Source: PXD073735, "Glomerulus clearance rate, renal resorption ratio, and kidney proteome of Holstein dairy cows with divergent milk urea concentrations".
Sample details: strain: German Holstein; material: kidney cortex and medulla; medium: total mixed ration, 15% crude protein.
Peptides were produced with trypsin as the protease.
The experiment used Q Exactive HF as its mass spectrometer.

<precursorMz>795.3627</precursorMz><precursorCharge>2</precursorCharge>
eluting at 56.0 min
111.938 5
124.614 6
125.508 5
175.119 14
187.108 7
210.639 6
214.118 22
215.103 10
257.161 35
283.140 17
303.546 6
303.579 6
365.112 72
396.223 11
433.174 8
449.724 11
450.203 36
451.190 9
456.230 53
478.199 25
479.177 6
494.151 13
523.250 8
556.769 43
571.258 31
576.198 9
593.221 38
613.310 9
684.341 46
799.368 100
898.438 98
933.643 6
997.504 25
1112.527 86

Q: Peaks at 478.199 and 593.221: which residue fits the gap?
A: A difference of 115.022 is observed; it matches aspartate (D), residue mass 115.027.

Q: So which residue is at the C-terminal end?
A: That is arginine (R).

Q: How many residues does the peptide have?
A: The peptide is 14 residues long.

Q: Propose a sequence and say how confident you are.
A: {"VNC[+47.9847]IDVVDLDGSHR": "90%"}

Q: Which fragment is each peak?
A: y1 at 175.119 | y4 at 456.230 | y5 at 571.258 | y6 at 684.341 | y7 at 799.368 | y8 at 898.438 | y8++ at 449.724 | y9 at 997.504 | y10 at 1112.527 | y10++ at 556.769 | y11++ at 613.310 | b2 at 214.118 | b3 at 365.112 | b4 at 478.199 | b5 at 593.221 | b5-NH3 at 576.198 | a4 at 450.203 | int(DV-CO) at 187.108 | int(DV) at 215.103 | int(C[+47.9847]IDV) at 479.177 | int(NC[+47.9847]ID) at 494.151

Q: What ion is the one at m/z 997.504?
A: The peak at m/z 997.504 is y9: the last 9 residues (VVDLDGSHR), charge 1+.

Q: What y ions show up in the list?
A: y1, y4, y5, y6, y7, y8, y9, y10 and y11.

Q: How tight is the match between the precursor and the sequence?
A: Taking 795.3648 as the calculated m/z, the error equals -2.7 ppm.

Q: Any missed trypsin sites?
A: No missed sites.